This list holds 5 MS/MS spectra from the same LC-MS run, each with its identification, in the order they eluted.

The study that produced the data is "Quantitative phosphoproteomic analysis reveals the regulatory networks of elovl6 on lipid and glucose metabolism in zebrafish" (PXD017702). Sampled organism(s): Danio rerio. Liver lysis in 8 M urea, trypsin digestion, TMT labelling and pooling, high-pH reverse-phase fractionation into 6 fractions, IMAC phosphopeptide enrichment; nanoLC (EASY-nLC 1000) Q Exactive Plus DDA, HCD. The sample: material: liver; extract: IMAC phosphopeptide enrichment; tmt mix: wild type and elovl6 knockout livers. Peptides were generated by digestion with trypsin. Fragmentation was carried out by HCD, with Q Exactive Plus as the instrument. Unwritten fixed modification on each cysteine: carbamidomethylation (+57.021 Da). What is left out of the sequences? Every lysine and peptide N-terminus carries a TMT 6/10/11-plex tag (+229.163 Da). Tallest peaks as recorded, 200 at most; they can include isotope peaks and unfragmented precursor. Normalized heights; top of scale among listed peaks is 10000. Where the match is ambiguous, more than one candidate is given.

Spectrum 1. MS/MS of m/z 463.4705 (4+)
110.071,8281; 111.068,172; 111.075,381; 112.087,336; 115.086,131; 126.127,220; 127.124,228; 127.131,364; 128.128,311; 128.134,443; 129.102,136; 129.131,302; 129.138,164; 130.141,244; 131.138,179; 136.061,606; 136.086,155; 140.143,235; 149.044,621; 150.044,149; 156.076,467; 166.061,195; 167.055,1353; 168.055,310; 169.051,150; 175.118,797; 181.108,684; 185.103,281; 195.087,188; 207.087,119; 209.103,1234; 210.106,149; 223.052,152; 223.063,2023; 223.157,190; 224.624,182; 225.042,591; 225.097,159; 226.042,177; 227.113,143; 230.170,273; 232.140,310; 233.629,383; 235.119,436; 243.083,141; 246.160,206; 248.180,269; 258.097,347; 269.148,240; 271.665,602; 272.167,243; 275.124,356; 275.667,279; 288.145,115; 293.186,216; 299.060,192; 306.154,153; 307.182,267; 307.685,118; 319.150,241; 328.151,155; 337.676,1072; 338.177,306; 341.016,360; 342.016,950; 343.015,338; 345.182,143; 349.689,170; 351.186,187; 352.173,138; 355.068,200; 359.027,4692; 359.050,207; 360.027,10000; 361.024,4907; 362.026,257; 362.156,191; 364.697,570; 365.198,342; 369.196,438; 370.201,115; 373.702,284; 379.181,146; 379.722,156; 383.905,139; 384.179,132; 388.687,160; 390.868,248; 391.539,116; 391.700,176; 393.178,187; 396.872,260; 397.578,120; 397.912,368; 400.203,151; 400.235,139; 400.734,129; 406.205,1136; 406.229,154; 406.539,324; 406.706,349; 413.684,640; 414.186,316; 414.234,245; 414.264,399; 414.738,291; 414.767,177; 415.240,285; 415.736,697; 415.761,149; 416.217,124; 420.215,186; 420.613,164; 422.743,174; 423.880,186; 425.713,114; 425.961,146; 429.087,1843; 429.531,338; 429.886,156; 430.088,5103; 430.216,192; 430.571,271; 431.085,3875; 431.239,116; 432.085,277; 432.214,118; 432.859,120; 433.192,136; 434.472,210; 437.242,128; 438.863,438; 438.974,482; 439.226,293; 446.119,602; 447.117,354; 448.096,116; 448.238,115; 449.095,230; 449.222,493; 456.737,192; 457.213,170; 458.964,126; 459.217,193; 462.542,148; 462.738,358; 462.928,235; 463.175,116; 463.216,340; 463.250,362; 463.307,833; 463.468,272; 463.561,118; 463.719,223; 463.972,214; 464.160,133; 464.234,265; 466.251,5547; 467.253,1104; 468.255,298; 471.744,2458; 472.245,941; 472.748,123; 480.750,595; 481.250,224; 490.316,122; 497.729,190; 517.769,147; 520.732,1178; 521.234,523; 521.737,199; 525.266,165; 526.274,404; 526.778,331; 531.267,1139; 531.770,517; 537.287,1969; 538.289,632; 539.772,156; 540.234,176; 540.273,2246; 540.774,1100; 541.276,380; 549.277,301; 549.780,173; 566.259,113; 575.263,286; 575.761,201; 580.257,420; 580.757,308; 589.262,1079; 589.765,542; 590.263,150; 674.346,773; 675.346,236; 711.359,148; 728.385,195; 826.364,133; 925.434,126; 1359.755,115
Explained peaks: y1 +R (175.12) | y2 +G (232.14) | y3 +H (369.20) | y3²⁺ (185.10) | y4 +P (466.25) | y4²⁺ (233.63) | y5 +A (537.29) | y5²⁺ (269.15) | y6 +H (674.35) | y6²⁺ (337.68) | y7²⁺ +H (406.21) | b5 (826.36) | b5²⁺ (413.68) | b6 +V (925.43) | b7²⁺ +N(deam) (520.73) | b8²⁺ +H (589.26) | b8³⁺ (393.18) | b9³⁺ +H (438.86) | y3-H2O (351.19) | y3-NH3 (352.17) | y4-H2O (448.24) | y4-NH3 (449.22) | b3-H3PO4²⁺ (271.67) | b4-H3PO4²⁺ (307.18) | b5-H3PO4 (728.39) | b5-H3PO4²⁺ (364.70) | b6-H3PO4²⁺ (414.23) | b7-H3PO4²⁺ (471.74) | b8-H3PO4²⁺ (540.27) | b8-H2O²⁺ (580.26) | p-H3PO4⁴⁺ (438.97) | p-H2O⁴⁺ (458.96) | p-NH3⁴⁺ (459.22) | p⁴⁺ (463.47) | int. HAP (306.15) | immonium H (110.07) | immonium R-NH3 (112.09) | cleaved tag (230.17) | reporter ion (126.13) | reporter ion (127.12) | reporter ion (127.13) | reporter ion (128.13) | reporter ion (128.13) | reporter ion (129.13) | reporter ion (129.14) | reporter ion (130.14) | reporter ion (131.14) | immonium H isotope (111.08) | b3-H3PO4²⁺ isotope (272.17) | b4-H3PO4²⁺ isotope (307.69) | y6²⁺ isotope (338.18) | b5-H3PO4²⁺ isotope (365.20) | y3 isotope (370.20) | y7²⁺ isotope (406.71) | b5²⁺ isotope (414.19) | p-H3PO4⁴⁺ isotope (439.23) | p⁴⁺ isotope (463.72) | p⁴⁺ 2nd isotope (463.97) | y4 isotope (467.25) | y4 2nd isotope (468.26) | b7-H3PO4²⁺ isotope (472.25) | b7-H3PO4²⁺ 2nd isotope (472.75) | b7²⁺ isotope (521.23) | b7²⁺ 2nd isotope (521.74) | y5 isotope (538.29) | b8-H3PO4²⁺ isotope (540.77) | b8-H3PO4²⁺ 2nd isotope (541.28) | b8-H2O²⁺ isotope (580.76) | b8²⁺ isotope (589.77) | b8²⁺ 2nd isotope (590.26) | y6 isotope (675.35)
Possible identities:
1. RS(ph)SADVN(deam)HHAPHGR - 90%
Modifications: phosphorylation on S2 and deamidation on N7
Precursor mass error: -0.4 ppm
Matched intensity: 42%
From protein: Formin-binding protein 1-like (fnbp1l, A0A0R4IAX0)
Species: Danio rerio
Residues whose order the peaks leave open: R1-D5

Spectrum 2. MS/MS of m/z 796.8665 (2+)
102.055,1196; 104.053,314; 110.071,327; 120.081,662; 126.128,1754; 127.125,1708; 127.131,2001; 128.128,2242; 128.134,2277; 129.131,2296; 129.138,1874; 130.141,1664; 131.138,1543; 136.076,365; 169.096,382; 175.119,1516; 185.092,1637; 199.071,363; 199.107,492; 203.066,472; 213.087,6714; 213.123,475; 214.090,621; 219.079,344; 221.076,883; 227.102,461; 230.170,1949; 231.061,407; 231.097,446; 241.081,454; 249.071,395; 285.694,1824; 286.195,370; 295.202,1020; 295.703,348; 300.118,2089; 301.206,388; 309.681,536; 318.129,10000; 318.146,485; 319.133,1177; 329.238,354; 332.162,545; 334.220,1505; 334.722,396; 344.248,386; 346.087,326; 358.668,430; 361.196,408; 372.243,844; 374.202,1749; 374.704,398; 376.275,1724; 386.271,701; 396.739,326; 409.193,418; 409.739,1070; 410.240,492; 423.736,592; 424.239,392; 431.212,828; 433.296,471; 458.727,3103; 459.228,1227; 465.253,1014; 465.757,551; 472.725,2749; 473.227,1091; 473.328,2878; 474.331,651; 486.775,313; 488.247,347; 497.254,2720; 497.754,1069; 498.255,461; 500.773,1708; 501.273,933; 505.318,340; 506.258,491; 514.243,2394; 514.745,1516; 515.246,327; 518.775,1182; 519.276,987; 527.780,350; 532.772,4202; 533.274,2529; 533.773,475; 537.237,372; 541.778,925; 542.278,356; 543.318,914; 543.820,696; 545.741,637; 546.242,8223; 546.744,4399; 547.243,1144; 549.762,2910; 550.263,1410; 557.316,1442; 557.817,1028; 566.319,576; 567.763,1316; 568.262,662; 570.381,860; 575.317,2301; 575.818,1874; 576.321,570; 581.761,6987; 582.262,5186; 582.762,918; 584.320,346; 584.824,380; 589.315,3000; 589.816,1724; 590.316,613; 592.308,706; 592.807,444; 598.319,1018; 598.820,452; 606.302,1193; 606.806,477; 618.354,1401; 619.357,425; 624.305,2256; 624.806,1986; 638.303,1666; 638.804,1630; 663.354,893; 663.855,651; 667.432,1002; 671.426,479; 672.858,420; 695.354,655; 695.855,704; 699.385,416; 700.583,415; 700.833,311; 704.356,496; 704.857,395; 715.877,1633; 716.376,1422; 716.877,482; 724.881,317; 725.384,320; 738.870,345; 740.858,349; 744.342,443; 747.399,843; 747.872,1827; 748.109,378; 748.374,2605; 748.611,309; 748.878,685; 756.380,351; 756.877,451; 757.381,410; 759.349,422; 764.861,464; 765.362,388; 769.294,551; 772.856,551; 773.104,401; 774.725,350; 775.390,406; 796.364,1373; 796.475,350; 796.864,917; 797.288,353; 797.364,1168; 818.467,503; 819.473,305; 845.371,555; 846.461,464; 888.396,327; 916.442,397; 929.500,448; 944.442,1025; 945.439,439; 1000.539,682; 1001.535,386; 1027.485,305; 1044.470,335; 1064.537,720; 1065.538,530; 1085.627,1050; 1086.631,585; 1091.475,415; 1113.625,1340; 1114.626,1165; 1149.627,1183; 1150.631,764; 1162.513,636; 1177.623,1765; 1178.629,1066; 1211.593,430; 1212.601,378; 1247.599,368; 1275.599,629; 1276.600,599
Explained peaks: y2 +DS (221.08) | y3 +P (318.13) | y4 +L (431.21) | b1 +R (386.27) | b4 +YS(ph)E (845.37) | b5 +V (944.44) | b5²⁺ (472.73) | b6 +M(ox) (1091.48) | b6²⁺ (546.24) | b7 +A (1162.51) | b7²⁺ (581.76) | b8 +L (1275.60) | b8²⁺ (638.30) | b10²⁺ +PD (744.34) | y2-H2O (203.07) | y3-H2O (300.12) | b3-H3PO4 (618.35) | b4-H3PO4 (747.40) | b5-H3PO4 (846.46) | b5-H3PO4²⁺ (423.74) | b6-CH4SO (1027.49) | b6-H3PO4²⁺ (497.25) | b6-H2O²⁺ (537.24) | b7-H3PO4 (1064.54) | b7-H3PO4²⁺ (532.77) | b8-H3PO4 (1177.62) | b8-CH4SO (1211.59) | b8-H3PO4²⁺ (589.32) | b10-H3PO4²⁺ (695.35) | a5 (916.44) | a8 (1247.60) | p-H3PO4²⁺ (747.87) | p-CH4SO²⁺ (764.86) | p²⁺ (796.86) | int. PD-CO (185.09) | int. PD (213.09) | int. M(ox)A (219.08) | int. VM(ox)A (318.15) | int. M(ox)AL (332.16) | immonium E (102.06) | immonium M (104.05) | immonium Y (136.08) | cleaved tag (230.17) | reporter ion (126.13) | reporter ion (127.13) | reporter ion (127.13) | reporter ion (128.13) | reporter ion (128.13) | reporter ion (129.13) | reporter ion (129.14) | reporter ion (130.14) | reporter ion (131.14) | int. PD isotope (214.09) | y3 isotope (319.13) | b5-H3PO4²⁺ isotope (424.24) | b5²⁺ isotope (473.23) | b6-H3PO4²⁺ isotope (497.75) | b6-H3PO4²⁺ 2nd isotope (498.26) | b7-H3PO4²⁺ isotope (533.27) | b7-H3PO4²⁺ 2nd isotope (533.77) | b6²⁺ isotope (546.74) | b6²⁺ 2nd isotope (547.24) | b7²⁺ isotope (582.26) | b7²⁺ 2nd isotope (582.76) | b8-H3PO4²⁺ isotope (589.82) | b8-H3PO4²⁺ 2nd isotope (590.32) | b3-H3PO4 isotope (619.36) | b8²⁺ isotope (638.80) | b10-H3PO4²⁺ isotope (695.86) | p-H3PO4²⁺ isotope (748.37) | p-H3PO4²⁺ 2nd isotope (748.88) | p-CH4SO²⁺ isotope (765.36) | p²⁺ isotope (797.36) | b5 isotope (945.44) | b7-H3PO4 isotope (1065.54) | b8-H3PO4 isotope (1178.63) | b8-CH4SO isotope (1212.60) | b8 isotope (1276.60)
Possible identities:
1. RYS(ph)EVM(ox)ALPDS - 99%
Modifications: phosphorylation on S3 and oxidation on M6
Precursor mass error: +1.8 ppm
Matched intensity: 56%
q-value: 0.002
From protein: Pyruvate kinase (pklr, Q7SXK3)
Species: Danio rerio
Residues whose order the peaks leave open: Y2-E4

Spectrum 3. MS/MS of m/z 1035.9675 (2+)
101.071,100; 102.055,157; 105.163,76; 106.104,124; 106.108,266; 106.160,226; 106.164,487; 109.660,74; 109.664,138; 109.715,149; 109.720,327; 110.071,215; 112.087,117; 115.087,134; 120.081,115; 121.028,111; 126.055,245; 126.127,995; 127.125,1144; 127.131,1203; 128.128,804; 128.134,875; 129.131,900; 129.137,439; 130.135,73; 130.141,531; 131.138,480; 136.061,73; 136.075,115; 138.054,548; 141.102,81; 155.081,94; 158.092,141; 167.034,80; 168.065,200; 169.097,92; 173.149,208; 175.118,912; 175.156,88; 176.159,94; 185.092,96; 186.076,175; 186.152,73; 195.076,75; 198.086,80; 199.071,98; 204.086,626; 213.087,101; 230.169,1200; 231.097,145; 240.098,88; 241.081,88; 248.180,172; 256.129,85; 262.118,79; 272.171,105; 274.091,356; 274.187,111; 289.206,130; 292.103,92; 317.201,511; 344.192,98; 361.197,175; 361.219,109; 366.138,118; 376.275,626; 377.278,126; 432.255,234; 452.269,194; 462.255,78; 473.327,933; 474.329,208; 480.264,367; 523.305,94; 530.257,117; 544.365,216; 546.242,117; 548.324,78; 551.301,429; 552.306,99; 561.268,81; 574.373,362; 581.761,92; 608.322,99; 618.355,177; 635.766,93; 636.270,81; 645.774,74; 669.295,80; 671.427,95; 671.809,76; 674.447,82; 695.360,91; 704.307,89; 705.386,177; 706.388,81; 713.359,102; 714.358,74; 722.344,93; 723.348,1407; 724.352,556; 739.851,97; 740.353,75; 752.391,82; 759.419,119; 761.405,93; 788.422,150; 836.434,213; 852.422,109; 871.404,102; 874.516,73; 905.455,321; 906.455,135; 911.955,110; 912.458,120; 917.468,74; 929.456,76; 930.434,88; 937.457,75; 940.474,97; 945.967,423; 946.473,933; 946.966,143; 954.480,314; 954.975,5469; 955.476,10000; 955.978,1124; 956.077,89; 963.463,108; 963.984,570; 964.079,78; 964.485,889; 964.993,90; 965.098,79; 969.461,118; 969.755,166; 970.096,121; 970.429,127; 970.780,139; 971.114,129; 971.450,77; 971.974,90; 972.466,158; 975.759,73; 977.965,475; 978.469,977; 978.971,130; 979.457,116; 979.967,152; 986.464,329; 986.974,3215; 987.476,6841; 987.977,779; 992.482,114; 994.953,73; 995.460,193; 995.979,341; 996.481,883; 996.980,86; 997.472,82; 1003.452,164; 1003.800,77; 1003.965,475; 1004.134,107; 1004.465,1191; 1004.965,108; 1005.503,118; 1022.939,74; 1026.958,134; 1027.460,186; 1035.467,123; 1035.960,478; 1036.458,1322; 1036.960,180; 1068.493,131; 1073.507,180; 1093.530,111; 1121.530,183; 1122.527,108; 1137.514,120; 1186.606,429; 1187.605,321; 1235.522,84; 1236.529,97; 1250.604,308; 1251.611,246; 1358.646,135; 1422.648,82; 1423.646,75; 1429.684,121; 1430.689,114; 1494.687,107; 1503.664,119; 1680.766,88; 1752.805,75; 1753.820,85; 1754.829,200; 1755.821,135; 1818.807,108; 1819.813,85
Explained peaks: y1 +R (175.12) | y2 +V (274.19) | y3 +S (361.22) | y4 +A (432.26) | y6 +SV (618.36) | y7 +S (705.39) | y8 +M(ox) (852.42) | y10 +SE (1068.49) | b1 +S (317.20) | b2 +Y (480.26) | b3 +A (551.30) | b4 +G (608.32) | b5 +D (723.35) | b6 +L (836.43) | y1-NH3 (158.09) | y3-NH3 (344.19) | y8-CH4SO (788.42) | y9-CH4SO (917.47) | y9-H2O (963.46) | y11-H3PO4 (1137.51) | y12-H3PO4 (1250.60) | y14-H3PO4 (1422.65) | b2-H2O (462.26) | b7-H3PO4 (905.46) | b8-H3PO4 (992.48) | b9-H3PO4 (1121.53) | a1 (289.21) | a2 (452.27) | a3 (523.31) | p-H3PO4²⁺ (986.97) | p-CH4SO²⁺ (1003.97) | p-H2O²⁺ (1026.96) | p²⁺ (1035.96) | immonium E (102.06) | immonium R-NH3 (112.09) | immonium Y (136.08) | cleaved tag (230.17) | reporter ion (126.13) | reporter ion (127.13) | reporter ion (127.13) | reporter ion (128.13) | reporter ion (128.13) | reporter ion (129.13) | reporter ion (129.14) | reporter ion (130.14) | reporter ion (130.14) | reporter ion (131.14) | b3 isotope (552.31) | y7 isotope (706.39) | b5 isotope (724.35) | b7-H3PO4 isotope (906.46) | p-H3PO4²⁺ isotope (987.48) | p-H3PO4²⁺ 2nd isotope (987.98) | p-H2O²⁺ isotope (1027.46) | b9-H3PO4 isotope (1122.53) | y12-H3PO4 isotope (1251.61) | y14-H3PO4 isotope (1423.65)
Possible identities:
1. SYAGDLS(ph)SEM(ox)SSVASVR - 95%
Modifications: phosphorylation on S7 and oxidation on M10
Precursor mass error: +1.2 ppm
Matched intensity: 40%
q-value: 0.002
Residues whose order the peaks leave open: S8-E9, S12-V13

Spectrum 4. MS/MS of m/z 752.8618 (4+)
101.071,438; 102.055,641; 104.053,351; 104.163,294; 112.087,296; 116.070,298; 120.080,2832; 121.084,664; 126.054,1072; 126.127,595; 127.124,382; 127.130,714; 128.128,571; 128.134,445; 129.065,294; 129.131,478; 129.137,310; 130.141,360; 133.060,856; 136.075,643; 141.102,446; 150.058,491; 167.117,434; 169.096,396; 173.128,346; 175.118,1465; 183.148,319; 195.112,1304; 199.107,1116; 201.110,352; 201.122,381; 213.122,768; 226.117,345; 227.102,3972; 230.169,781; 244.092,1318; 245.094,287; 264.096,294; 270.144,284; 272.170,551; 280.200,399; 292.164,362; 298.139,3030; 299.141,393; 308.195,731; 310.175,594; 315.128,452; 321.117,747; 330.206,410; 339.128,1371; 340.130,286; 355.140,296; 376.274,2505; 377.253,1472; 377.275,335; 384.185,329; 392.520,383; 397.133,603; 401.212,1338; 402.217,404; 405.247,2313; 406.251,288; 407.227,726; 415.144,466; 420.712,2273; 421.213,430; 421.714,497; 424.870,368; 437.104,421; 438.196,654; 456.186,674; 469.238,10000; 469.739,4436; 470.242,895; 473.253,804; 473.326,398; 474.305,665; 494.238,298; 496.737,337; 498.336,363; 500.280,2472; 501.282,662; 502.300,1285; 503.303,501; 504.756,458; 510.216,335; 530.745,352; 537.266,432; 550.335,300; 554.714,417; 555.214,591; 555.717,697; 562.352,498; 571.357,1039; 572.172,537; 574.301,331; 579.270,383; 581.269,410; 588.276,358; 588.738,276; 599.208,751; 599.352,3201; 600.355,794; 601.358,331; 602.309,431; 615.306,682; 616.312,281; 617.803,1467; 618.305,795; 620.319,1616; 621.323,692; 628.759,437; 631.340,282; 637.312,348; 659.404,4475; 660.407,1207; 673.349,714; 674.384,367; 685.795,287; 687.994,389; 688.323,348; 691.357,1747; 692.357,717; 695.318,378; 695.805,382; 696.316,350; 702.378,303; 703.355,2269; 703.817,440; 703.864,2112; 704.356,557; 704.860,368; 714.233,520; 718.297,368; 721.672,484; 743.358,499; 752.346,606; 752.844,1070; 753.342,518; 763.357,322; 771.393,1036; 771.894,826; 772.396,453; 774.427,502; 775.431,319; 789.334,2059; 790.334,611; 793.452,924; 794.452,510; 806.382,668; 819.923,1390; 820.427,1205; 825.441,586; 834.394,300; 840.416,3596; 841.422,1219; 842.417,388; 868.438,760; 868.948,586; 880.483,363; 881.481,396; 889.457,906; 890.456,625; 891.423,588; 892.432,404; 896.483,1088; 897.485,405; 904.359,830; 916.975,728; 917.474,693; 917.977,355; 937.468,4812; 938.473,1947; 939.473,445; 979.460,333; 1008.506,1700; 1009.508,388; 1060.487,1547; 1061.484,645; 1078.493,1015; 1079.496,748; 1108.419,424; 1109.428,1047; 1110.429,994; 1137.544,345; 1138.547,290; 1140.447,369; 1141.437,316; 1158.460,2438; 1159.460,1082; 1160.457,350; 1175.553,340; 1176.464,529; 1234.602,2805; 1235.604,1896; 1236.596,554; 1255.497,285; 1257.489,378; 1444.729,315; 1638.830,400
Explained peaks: y1 +R (175.12) | y3 +PE (401.21) | y3²⁺ (201.11) | y4 +V (500.28) | y5 +D (615.31) | y6 +Q (743.36) | y7 +P (840.42) | y7²⁺ (420.71) | y8 +P (937.47) | y8²⁺ (469.24) | y9 +A (1008.51) | y9²⁺ (504.76) | y10 +E (1137.54) | y11 +P (1234.60) | y11²⁺ (617.80) | y13 +PI (1444.73) | y14²⁺ +P (771.39) | y15 +P (1638.83) | y15²⁺ (819.92) | y17²⁺ +PP (916.98) | b4 (718.30) | b5 +A (789.33) | b6 +N(deam) (904.36) | b9 +QGS (1176.46) | y3-NH3 (384.19) | b3-H3PO4 (473.25) | b4-H3PO4 (620.32) | b5-H3PO4 (691.36) | b6-H3PO4 (806.38) | b9-H3PO4 (1078.49) | b9-H2O (1158.46) | b10-H3PO4 (1175.55) | int. AP-CO (141.10) | int. PP-CO (167.12) | int. AP (169.10) | int. PP (195.11) | int. PE-CO (199.11) | int. PQ (226.12) | int. PE (227.10) | int. N(deam)Q (244.09) | int. PPP (292.16) | int. PEA (298.14) | int. PPI (308.20) | int. AN(deam)Q (315.13) | int. PPPI (405.25) | int. PPQD (438.20) | int. PPPPI (502.30) | int. PPQDV (537.27) | int. PPPPPI (599.35) | int. PPPIPE (631.34) | immonium Q (101.07) | immonium E (102.06) | immonium R-NH3 (112.09) | immonium F (120.08) | cleaved tag (230.17) | reporter ion (126.13) | reporter ion (127.12) | reporter ion (127.13) | reporter ion (128.13) | reporter ion (128.13) | reporter ion (129.13) | reporter ion (129.14) | reporter ion (130.14) | immonium F isotope (121.08) | int. N(deam)Q isotope (245.09) | int. PEA isotope (299.14) | y3 isotope (402.22) | int. PPPI isotope (406.25) | y7²⁺ isotope (421.21) | y8²⁺ isotope (469.74) | y8²⁺ 2nd isotope (470.24) | y4 isotope (501.28) | int. PPPPI isotope (503.30) | int. PPPPPI isotope (600.36) | int. PPPPPI 2nd isotope (601.36) | y5 isotope (616.31) | y11²⁺ isotope (618.31) | b4-H3PO4 isotope (621.32) | b5-H3PO4 isotope (692.36) | y14²⁺ isotope (771.89) | y14²⁺ 2nd isotope (772.40) | b5 isotope (790.33) | y15²⁺ isotope (820.43) | y7 isotope (841.42) | y17²⁺ isotope (917.47) | y17²⁺ 2nd isotope (917.98) | y8 isotope (938.47) | y8 2nd isotope (939.47) | y9 isotope (1009.51) | b9-H3PO4 isotope (1079.50) | y10 isotope (1138.55) | b9-H2O isotope (1159.46) | b9-H2O 2nd isotope (1160.46) | y11 isotope (1235.60)
Possible identities:
1. SSS(ph)FAN(deam)QGSPPPPPIPEAPPQDVPER - 90%
Modifications: phosphorylation on S3 and deamidation on N6
Precursor mass error: +0.5 ppm
Matched intensity: 62%
From protein: Protein transport protein sec16 (sec16a, A0A8M3B225)
Species: Danio rerio
Residues whose order the peaks leave open: S1-F4, Q7-S9, P14-I15, P24-E25

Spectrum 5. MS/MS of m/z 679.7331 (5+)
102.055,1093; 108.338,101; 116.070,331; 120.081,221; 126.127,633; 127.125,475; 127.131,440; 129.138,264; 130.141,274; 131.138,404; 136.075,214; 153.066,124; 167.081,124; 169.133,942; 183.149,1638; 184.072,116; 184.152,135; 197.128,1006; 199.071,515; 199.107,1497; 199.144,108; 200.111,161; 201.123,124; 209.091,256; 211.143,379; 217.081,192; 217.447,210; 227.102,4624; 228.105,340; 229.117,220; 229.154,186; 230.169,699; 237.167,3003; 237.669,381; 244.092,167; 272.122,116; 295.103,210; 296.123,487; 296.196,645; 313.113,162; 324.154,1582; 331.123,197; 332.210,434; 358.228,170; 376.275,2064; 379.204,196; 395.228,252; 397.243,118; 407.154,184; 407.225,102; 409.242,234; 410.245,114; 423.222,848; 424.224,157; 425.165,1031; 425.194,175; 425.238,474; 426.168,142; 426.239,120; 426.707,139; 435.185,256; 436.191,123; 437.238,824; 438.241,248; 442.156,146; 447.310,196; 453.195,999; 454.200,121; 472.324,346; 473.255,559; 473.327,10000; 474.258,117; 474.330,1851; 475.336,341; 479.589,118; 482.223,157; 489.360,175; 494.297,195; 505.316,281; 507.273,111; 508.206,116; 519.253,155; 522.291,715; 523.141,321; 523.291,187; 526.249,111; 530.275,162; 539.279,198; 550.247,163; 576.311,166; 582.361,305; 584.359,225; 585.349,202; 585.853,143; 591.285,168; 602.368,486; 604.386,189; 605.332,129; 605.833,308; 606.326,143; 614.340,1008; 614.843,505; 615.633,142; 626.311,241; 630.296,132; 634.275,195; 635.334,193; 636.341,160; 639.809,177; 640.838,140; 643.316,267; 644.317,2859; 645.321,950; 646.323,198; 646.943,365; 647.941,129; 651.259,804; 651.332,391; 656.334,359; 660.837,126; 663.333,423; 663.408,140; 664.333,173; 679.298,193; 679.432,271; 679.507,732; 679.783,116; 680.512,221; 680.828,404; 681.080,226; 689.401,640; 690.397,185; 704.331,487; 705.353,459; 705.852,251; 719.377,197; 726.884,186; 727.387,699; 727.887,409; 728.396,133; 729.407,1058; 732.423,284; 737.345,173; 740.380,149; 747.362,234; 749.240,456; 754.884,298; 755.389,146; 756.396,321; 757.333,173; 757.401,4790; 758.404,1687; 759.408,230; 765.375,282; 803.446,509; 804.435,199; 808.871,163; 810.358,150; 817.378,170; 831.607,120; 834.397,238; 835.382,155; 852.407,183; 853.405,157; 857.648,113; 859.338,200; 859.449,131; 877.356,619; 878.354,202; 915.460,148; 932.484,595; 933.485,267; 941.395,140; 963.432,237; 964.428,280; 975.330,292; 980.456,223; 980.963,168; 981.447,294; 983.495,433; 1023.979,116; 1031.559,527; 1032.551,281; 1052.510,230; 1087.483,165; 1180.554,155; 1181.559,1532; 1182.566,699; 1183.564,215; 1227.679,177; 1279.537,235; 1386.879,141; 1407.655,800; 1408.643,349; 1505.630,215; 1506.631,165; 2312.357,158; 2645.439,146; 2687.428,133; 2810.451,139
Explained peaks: y1 +K (376.28) | y2 +P (473.33) | y2²⁺ (237.17) | y3 +E (602.37) | y4 +S (689.40) | y5 +N (803.45) | y6 +E (932.48) | y7 +V (1031.56) | y9 +PV (1227.68) | y9²⁺ (614.34) | y11²⁺ +PE (727.39) | b1 +Q (358.23) | b2 +N(deam) (473.26) | b3 +G (530.28) | b4 +N (644.32) | b5 +L (757.40) | b7 +PE (983.50) | b9 +S(ph)E (1279.54) | b11 +PE (1505.63) | y3-H2O (584.36) | y6-NH3 (915.46) | y7-H2O²⁺ (507.27) | y9-H2O²⁺ (605.33) | y9-NH3²⁺ (605.83) | b4-H2O (626.31) | b5-NH3 (740.38) | b8-H3PO4 (1052.51) | b9-H3PO4 (1181.56) | b11-H3PO4 (1407.66) | a5 (729.41) | int. PV-CO (169.13) | int. LP-CO (183.15) | int. PV (197.13) | int. SE-H2O (199.07) | int. PE-CO (199.11) | int. VV (199.14) | int. VE-CO (201.12) | int. PE-H2O (209.09) | int. LP (211.14) | int. SE (217.08) | int. PE (227.10) | int. VE (229.12) | int. EN (244.09) | int. PVV (296.20) | int. ENS-H2O (313.11) | int. PEP (324.15) | int. ENS (331.12) | int. PEPV (423.22) | int. EPVV (425.24) | int. PEPI (437.24) | int. EPEP (453.20) | int. PEPVV (522.29) | int. PES(ph)E (523.14) | int. PVVEN (539.28) | int. PEPEP (550.25) | int. PEPVVE (651.33) | int. PEPEPI (663.33) | int. PES(ph)EPE (749.24) | immonium E (102.06) | cleaved tag (230.17) | reporter ion (126.13) | reporter ion (127.13) | reporter ion (127.13) | reporter ion (129.14) | reporter ion (130.14) | reporter ion (131.14) | int. LP-CO isotope (184.15) | int. PE-CO isotope (200.11) | int. PE isotope (228.11) | y2²⁺ isotope (237.67) | int. PEPV isotope (424.22) | int. EPVV isotope (426.24) | int. PEPI isotope (438.24) | int. EPEP isotope (454.20) | b2 isotope (474.26) | y2 isotope (474.33) | y2 2nd isotope (475.34) | int. PEPVV isotope (523.29) | y9²⁺ isotope (614.84) | b4 isotope (645.32) | b4 2nd isotope (646.32) | int. PEPEPI isotope (664.33) | y11²⁺ isotope (727.89) | b5 isotope (758.40) | b5 2nd isotope (759.41) | y6 isotope (933.49) | b9-H3PO4 isotope (1182.57) | b9-H3PO4 2nd isotope (1183.56) | b11 isotope (1506.63)
Possible identities:
1. QN(deam)GNLPES(ph)EPEPEPIPEPVVENSEPK - 85%
Modifications: deamidation on N2 and phosphorylation on S8
Precursor mass error: +0.6 ppm
Matched intensity: 73%
From protein: Ribosome-binding protein 1b (rrbp1b, Q1LXR3)
Species: Danio rerio
Residues whose order the peaks leave open: P6-E7, S8-E9, P10-E11, P12-I15, P16-E17, P18-V19